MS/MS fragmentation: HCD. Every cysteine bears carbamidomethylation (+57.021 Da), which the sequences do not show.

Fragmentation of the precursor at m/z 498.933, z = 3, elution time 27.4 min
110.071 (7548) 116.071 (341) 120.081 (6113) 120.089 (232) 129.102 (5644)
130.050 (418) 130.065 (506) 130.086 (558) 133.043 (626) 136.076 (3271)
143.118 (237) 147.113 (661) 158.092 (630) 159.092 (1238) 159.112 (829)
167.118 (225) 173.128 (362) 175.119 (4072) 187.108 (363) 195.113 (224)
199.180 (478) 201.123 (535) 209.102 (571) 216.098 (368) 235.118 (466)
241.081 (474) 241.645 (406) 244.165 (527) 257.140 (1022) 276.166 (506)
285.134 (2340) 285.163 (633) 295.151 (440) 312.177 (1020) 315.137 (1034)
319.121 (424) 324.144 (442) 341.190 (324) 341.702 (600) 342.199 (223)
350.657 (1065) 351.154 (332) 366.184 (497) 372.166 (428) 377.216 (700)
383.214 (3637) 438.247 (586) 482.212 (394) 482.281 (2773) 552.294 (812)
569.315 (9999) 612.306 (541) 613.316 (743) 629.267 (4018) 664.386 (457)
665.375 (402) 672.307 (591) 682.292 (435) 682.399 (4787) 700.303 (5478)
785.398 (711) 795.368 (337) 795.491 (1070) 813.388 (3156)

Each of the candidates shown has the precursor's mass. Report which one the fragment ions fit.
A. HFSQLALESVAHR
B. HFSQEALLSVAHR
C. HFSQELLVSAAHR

Selected: B, HFSQEALLSVAHR. b and y ion matches: 10 for A, 16 for B and 8 for C.

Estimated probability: 99%
Peaks accounted for:
- 110.07: immonium H
- 120.08: immonium F
- 158.09: y1-NH3
- 159.11: int SV-CO
- 173.13: int LS-CO
- 175.12: y1
- 187.11: int SV
- 201.12: int LS
- 209.10: int AH
- 216.10: int SQ
- 241.65: y4²⁺
- 257.14: a2
- 285.13: b2
- 285.16: y5²⁺
- 295.15: y2-NH3
- 312.18: y2
- 315.14: b5²⁺
- 341.70: y6²⁺
- 350.66: b6²⁺
- 366.18: y3-NH3
- 372.17: b3
- 383.21: y3
- 482.21: b4-H2O
- 482.28: y4
- 569.32: y5
- 629.27: b5
- 664.39: y6-H2O
- 665.38: y6-NH3
- 672.31: a6
- 682.29: b6-H2O
- 682.40: y6
- 700.30: b6
- 813.39: b7